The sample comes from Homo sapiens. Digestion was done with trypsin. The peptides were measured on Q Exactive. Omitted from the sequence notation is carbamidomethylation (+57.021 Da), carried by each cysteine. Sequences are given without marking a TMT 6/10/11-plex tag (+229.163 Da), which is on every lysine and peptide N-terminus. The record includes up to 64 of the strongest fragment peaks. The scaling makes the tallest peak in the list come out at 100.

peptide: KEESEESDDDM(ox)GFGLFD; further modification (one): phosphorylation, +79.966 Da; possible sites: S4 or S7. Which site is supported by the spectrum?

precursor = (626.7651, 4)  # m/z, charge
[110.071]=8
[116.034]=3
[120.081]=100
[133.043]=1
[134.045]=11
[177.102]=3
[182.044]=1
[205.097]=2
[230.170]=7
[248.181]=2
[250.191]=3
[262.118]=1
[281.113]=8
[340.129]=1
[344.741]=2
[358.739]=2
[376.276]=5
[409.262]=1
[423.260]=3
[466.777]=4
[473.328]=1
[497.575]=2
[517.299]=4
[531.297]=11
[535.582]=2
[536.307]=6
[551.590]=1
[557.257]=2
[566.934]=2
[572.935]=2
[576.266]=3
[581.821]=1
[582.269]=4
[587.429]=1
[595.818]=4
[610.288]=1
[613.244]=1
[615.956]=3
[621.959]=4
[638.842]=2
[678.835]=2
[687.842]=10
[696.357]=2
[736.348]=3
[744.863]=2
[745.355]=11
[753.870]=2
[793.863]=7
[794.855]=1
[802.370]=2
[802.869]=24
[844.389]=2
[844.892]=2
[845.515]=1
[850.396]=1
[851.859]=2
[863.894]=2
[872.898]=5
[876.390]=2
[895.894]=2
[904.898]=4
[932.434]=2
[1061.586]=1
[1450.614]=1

Placement on S7 fits b4^2+ at 466.777, b5^2+ at 531.297 and b6^2+ at 595.818; placement on S4 does not. Modified at S7: KEESEES(ph)DDDM(ox)GFGLFD.

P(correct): 0.99
Assignments: y1-H2O (116.03) | immonium F (120.08) | y1 (134.05) | GF-CO internal (177.10) | GF internal (205.10) | cleaved tag (230.17) | GFG internal (262.12) | y2 (281.11) | b2^2+ (358.74) | b3^2+ (423.26) | b4^2+ (466.78) | b5^2+ (531.30) | b1 (587.43) | b6^2+ (595.82) | b8-H3PO4^2+ (687.84) | b9-H3PO4^2+ (745.36) | b10-H3PO4^2+ (802.87) | b3 (845.52) | b10^2+ (851.86) | b11-H3PO4^2+ (876.39) | b12-H3PO4^2+ (904.90) | b5 (1061.59)